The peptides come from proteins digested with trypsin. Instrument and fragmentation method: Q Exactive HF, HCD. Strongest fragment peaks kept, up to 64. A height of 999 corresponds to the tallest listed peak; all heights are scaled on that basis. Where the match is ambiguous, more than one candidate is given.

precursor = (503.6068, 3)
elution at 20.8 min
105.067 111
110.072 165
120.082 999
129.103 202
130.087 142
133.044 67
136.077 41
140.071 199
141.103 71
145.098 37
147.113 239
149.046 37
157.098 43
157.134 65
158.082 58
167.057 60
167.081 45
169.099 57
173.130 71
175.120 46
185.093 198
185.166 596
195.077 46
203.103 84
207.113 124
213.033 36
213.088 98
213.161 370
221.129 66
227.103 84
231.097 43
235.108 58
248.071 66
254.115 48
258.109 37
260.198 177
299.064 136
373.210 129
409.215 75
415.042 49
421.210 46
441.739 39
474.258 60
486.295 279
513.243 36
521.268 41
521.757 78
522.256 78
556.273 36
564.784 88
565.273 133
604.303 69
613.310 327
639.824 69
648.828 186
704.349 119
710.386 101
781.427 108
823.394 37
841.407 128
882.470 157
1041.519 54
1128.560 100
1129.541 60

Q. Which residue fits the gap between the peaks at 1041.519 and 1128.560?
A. Gap: 87.041 | Match: serine (S) | Residue mass: 87.032

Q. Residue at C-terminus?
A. Lysine, written K.

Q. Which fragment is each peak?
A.
H immonium: 110.072
y1-H2O: 129.103
y1-NH3: 130.087
y1: 147.113
a2: 185.166
b2: 213.161
y3: 373.210
y7²⁺: 421.210
y4: 474.258
y9²⁺: 521.268
y10-NH3²⁺: 556.273
y10²⁺: 564.784
y11-H2O²⁺: 604.303
y11²⁺: 613.310
y12-H2O²⁺: 639.824
y12²⁺: 648.828
y6: 704.349
y7-H2O: 823.394
y7: 841.407
y9: 1041.519
y10: 1128.560

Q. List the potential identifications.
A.
* VLAPSSLHTETPEK	99%

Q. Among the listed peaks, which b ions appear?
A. b2.

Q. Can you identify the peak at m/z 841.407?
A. At m/z 841.407 the ion is y7, which denotes the last 7 residues (HTETPEK), charge 1+.